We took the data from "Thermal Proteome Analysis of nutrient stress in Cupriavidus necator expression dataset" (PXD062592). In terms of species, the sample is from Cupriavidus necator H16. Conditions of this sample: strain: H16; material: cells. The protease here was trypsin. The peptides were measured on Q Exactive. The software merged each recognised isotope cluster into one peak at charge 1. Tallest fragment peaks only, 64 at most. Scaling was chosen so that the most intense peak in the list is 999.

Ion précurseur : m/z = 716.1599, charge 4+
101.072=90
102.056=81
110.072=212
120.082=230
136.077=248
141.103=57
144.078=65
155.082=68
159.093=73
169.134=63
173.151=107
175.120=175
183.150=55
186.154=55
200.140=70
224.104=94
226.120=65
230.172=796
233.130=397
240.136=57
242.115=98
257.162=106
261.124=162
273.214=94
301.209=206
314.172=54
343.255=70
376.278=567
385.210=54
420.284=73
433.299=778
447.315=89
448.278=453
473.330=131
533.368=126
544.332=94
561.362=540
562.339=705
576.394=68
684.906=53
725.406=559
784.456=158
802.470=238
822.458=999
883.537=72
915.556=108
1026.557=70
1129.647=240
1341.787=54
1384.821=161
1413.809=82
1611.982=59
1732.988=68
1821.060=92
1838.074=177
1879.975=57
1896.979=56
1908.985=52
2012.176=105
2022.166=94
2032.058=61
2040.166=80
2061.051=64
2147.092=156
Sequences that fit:
1) AFLPGSLVDVRPIK(+229.16)DTTPYEGK(+229.16): 90%
Modifications: a TMT 6/10/11-plex tag on K14 and a TMT 6/10/11-plex tag on K22
Calculated mass: 2860.6104 Da
Precursor error: +0.0 ppm
Backbone bonds with an ion: 6 of 21
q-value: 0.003
Protein match: 30S ribosomal protein S1 (rpsA, Q0KDH6)
Location: 134-155
Precursor neutral mass: 2860.610 Da
Residues whose order the peaks leave open: A1-D15
Assigned peaks: immonium E = 102.056, immonium F = 120.082, immonium Y = 136.077, int. PG = 155.082, int. PGS-H2O = 224.104, intact tag = 230.172, int. PY-CO = 233.130, int. PGS = 242.115, int. PY = 261.124, int. VDV = 314.172, y(1) = 376.278, y(2) = 433.299, y(3)-H2O = 544.332, y(3) = 562.339, y(4) = 725.406, y(5) = 822.458, b(15)-NH3 = 1821.060, b(15) = 1838.074, a(17) = 2012.176, b(17)-H2O = 2022.166, b(17) = 2040.166